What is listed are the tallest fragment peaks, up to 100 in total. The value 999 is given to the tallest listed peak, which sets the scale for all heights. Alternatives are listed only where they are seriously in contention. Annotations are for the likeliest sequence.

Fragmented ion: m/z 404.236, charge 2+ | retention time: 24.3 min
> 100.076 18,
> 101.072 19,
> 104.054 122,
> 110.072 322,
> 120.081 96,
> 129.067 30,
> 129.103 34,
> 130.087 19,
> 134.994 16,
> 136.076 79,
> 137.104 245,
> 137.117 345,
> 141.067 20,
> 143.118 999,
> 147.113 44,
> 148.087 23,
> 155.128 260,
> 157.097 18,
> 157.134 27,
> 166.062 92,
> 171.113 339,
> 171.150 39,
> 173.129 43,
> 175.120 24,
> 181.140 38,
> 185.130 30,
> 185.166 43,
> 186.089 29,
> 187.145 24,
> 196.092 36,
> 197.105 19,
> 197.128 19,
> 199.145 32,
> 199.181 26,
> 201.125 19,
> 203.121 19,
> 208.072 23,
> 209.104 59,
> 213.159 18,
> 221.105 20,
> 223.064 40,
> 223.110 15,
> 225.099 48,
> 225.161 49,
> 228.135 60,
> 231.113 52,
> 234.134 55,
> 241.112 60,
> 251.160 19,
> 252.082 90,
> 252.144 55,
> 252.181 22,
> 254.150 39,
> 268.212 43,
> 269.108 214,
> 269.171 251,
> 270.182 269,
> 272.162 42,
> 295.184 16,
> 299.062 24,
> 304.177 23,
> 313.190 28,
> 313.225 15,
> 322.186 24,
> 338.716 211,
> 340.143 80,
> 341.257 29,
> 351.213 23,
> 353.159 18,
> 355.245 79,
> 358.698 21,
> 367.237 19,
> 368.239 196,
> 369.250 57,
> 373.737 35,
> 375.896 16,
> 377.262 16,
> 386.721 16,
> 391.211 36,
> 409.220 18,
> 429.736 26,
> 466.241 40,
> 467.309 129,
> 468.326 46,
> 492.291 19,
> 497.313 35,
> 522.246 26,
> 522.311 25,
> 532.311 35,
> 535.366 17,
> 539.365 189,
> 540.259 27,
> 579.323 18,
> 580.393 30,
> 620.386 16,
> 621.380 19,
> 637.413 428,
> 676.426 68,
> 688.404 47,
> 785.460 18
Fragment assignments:
y1: 155.13
y2: 268.21
y3: 355.25
y4: 468.33
y5: 539.37
y6: 676.43
y6++: 338.72
b2: 269.11
b3: 340.14
b5: 540.26
y1-H2O: 137.12
b5-H2O: 522.25
a2: 241.11
internal ALS-H2O: 254.15
internal ALS: 272.16
internal HAL: 322.19
internal HALS: 409.22
imm M: 104.05
imm H: 110.07
Leading candidate: MHALSLK[Label:13C(6)15N(2)]
Conf.: 99%
Other possibilities: none in contention
PTMs: a heavy SILAC label on K7
Elemental formula: C29[13C]6H62N8[15N]2O9S
Share of listed intensity explained: 30%
Bond coverage: 6 of 6
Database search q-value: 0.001
Protein: Nuclear pore complex protein Nup155 (NUP155, O75694)
Order not fixed by the main ion series: none

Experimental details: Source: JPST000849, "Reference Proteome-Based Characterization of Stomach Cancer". Biological source: Homo sapiens. Sample details: strain: SNU-16; material: cells; health: stomach cancer; fraction: fraction 6. Proteolysis: trypsin. Mass spectrometer: Q Exactive. Fragmentation method: HCD.